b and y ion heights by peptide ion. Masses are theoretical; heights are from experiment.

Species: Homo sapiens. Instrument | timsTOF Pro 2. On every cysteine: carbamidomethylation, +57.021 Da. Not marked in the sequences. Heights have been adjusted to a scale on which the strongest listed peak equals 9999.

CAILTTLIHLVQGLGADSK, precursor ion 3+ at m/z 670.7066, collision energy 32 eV
232.075[9999] <b(2)>
345.159[8197] <b(3)>
349.172[4599] <y(3)>
512.286[9501] <b(9)^2+>
619.349[6899] <y(12)^2+>
767.445[3899] <b(14)^2+>
775.394[5200] <y(8)>
776.938[9999] <y(15)^2+>
833.480[9501] <y(16)^2+>
874.463[3401] <y(9)>
890.022[6000] <y(17)^2+>
925.541[5400] <y(18)^2+>
987.547[5800] <y(10)>
1124.606[6000] <y(11)>
1235.718[6601] <b(11)>
1237.690[4399] <y(12)>

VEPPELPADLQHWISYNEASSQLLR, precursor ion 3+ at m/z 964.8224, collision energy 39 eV
229.118[4843] <b(2)>
665.350[5937] <b(6)>
703.410[9999] <y(6)>
774.447[5703] <y(7)>
783.899[9140] <y(13)^2+>
903.489[2968] <y(8)>
938.467[3984] <b(16)^2+>
973.000[8515] <y(16)^2+>
995.489[6015] <b(17)^2+>
1017.532[3203] <y(9)>
1114.558[6093] <y(19)^2+>
1139.045[703] <b(20)^2+>
1235.622[5390] <y(21)^2+>
1267.628[7265] <y(11)>
1326.669[5234] <b(12)>
1332.674[6952] <y(23)^2+>

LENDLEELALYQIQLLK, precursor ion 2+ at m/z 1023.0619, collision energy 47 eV
472.204[8315] <b(4)>
585.288[9262] <b(5)>
714.330[9052] <b(6)>
742.482[7050] <y(6)>
905.545[9052] <y(7)>
956.457[9999] <b(8)>
1018.630[8525] <y(8)>
1027.494[5580] <b(9)>
1089.667[9472] <y(9)>
1202.751[2106] <y(10)>

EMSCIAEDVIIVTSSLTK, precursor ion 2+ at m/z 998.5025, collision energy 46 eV
348.122[3388] <b(3)>
361.245[372] <y(3)>
448.277[2519] <y(4)>
508.153[7729] <b(4)>
535.309[4050] <y(5)>
621.237[9999] <b(5)>
636.356[3759] <y(6)>
692.274[3305] <b(6)>
735.425[7109] <y(7)>
821.317[1983] <b(7)>
848.509[6323] <y(8)>
936.344[3264] <b(8)>
961.593[3264] <y(9)>
1035.412[1942] <b(9)>
1060.661[3388] <y(10)>
1148.496[2893] <b(10)>
1175.688[2066] <y(11)>
1261.580[1859] <b(11)>
1304.731[826] <y(12)>
1360.649[2685] <b(12)>
1375.768[1653] <y(13)>
1461.696[1694] <b(13)>
1488.852[413] <y(14)>

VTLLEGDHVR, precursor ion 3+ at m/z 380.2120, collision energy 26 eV
314.207[6840] <b(3)>
411.246[6064] <y(3)>
413.214[4145] <y(7)^2+>
583.295[9999] <y(5)>
712.337[8393] <y(6)>
825.421[4404] <y(7)>

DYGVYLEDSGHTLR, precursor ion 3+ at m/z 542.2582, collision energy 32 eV
279.098[3745] <b(2)>
335.685[3952] <y(6)^2+>
336.119[2680] <b(3)>
389.251[2715] <y(3)>
457.720[3298] <y(8)^2+>
514.262[4399] <y(9)^2+>
526.310[1993] <y(4)>
583.331[4672] <y(5)>
595.794[3986] <y(10)^2+>
645.328[2612] <y(11)^2+>
670.363[8485] <y(6)>
673.839[4191] <y(12)^2+>
785.390[9999] <y(7)>
914.433[9516] <y(8)>
1027.517[4812] <y(9)>
1190.580[1340] <y(10)>

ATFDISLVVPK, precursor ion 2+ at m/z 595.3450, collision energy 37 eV
244.166[7743] <y(2)>
435.187[9999] <b(4)>
442.302[9647] <y(4)>
642.419[4365] <y(6)>
748.388[5141] <b(7)>
755.503[5141] <y(7)>
870.529[3449] <y(8)>
1017.598[4858] <y(9)>
1118.646[6547] <y(10)>

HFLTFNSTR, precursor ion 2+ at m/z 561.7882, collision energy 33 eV
276.167[4035] <y(2)>
285.135[5043] <b(2)>
398.219[3623] <b(3)>
624.310[4587] <y(5)>
725.358[4311] <y(6)>
838.442[9999] <y(7)>
985.510[2798] <y(8)>

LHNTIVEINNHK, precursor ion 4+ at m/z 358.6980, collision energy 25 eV
251.150[7924] <b(2)>
365.193[7553] <b(3)>
377.696[7704] <y(6)^2+>
398.215[3925] <y(3)>
466.241[3110] <b(4)>
512.258[8593] <y(4)>
625.342[9774] <y(5)>
678.393[9999] <b(6)>
754.384[9110] <y(6)>
1181.627[666] <y(10)>

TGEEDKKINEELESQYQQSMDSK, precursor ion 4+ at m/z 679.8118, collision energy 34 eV
234.145[4582] <y(2)>
349.172[8393] <y(3)>
417.162[3274] <b(4)>
480.212[4643] <y(4)>
493.716[6430] <y(8)^2+>
508.256[5478] <b(9)^2+>
532.189[5117] <b(5)>
567.244[8930] <y(5)>
637.299[5000] <b(11)^2+>
693.841[8866] <b(12)^2+>
695.303[7201] <y(6)>
758.362[6010] <b(13)^2+>
788.378[2202] <b(7)>
801.878[9940] <b(14)^2+>
823.361[7143] <y(7)>
865.908[9999] <b(15)^2+>
901.463[4226] <b(8)>
947.439[5180] <b(16)^2+>
964.931[3215] <y(16)^2+>
986.425[4047] <y(8)>
1011.469[3750] <b(17)^2+>
1015.505[2500] <b(9)>
1075.498[4226] <b(18)^2+>
1144.548[3393] <b(10)>